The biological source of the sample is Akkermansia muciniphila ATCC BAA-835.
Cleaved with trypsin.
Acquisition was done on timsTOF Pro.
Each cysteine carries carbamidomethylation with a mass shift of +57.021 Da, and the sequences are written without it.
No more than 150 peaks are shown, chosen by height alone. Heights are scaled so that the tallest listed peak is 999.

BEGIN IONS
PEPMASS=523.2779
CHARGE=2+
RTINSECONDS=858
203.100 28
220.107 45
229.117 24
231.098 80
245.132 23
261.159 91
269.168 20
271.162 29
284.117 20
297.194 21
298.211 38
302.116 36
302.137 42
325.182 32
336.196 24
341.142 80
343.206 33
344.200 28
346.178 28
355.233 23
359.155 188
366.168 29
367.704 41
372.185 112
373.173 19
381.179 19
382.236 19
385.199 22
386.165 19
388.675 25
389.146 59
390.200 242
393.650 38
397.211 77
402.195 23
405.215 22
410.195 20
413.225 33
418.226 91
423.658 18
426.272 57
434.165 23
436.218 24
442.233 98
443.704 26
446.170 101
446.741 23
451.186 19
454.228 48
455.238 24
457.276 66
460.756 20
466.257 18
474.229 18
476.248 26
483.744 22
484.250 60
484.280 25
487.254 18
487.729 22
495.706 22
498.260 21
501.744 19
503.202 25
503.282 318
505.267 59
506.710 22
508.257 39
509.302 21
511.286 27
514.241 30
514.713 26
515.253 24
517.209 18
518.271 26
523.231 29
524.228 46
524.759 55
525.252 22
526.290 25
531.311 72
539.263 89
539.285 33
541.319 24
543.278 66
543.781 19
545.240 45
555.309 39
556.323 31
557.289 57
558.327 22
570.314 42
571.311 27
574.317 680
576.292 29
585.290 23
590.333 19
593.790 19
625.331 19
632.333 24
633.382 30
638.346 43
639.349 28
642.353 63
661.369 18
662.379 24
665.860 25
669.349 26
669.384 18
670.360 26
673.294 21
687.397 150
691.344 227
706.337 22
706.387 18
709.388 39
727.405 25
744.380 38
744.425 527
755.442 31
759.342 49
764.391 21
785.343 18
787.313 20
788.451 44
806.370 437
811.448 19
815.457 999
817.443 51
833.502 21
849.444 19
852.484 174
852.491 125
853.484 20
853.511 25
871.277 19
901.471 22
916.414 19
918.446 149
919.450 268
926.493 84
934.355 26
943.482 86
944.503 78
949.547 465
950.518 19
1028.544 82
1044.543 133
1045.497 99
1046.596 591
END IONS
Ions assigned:
203.100: a2
231.098: b2
261.159: y2
298.211: internal IAI
302.137: b3
341.142: b4-H2O
344.200: y6^2
355.233: internal GIAI
359.155: b4
372.185: y3-H2O
373.173: y3-NH3
390.200: y3
454.228: b5-H2O
503.282: y4
543.278: b6
557.289: y5-NH3
574.317: y5
638.346: b7-H2O
639.349: b7-H2O 13C
669.384: y6-H2O
687.397: y6
727.405: y7-NH3
744.425: y7
815.457: y8
926.493: y9-H2O
944.503: y9
Peptide matches:
1. TEAGIAIENK (confidence 0.99)
Formula: C44H76N12O17; Calculated monoisotopic mass: 1044.5451 Da; Precursor mass error: -3.7 ppm; Explained intensity: 39%; Bonds covered: 8 of 9; Neutral mass: 1044.541 Da